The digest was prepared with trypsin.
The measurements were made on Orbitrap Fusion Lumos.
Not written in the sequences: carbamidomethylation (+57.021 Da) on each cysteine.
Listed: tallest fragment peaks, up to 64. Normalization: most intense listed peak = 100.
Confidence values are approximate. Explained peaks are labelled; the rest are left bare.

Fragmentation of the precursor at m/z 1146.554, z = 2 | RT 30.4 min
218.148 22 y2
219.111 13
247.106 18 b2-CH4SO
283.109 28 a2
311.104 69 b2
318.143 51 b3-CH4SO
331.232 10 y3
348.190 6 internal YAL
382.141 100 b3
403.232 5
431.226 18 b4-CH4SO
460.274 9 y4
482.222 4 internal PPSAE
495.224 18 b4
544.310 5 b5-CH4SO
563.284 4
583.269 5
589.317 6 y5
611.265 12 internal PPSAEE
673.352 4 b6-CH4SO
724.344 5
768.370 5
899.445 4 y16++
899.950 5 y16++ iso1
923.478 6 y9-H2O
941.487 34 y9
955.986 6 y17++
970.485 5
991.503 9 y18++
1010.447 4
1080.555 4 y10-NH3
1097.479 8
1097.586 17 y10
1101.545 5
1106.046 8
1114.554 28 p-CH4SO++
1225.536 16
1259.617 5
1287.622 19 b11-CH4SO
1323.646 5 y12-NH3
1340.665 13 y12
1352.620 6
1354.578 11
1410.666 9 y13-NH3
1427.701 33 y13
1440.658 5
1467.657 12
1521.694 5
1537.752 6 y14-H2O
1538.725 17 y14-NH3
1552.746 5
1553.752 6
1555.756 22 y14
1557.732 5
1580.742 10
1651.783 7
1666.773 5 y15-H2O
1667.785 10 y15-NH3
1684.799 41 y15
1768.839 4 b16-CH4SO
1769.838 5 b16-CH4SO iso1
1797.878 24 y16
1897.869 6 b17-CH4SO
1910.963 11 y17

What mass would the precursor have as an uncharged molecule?
The value is 2291.093 Da, the product of (m/z − 1.00728) and 2.

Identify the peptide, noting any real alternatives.
* M(ox)YALLEQSNERPPSAEEIAK (99%)

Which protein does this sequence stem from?
RNA polymerase, sigma 70 subunit, RpoD family (Fjoh_1433, A5FK06), residues 141 to 160.

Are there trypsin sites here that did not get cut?
No missed sites.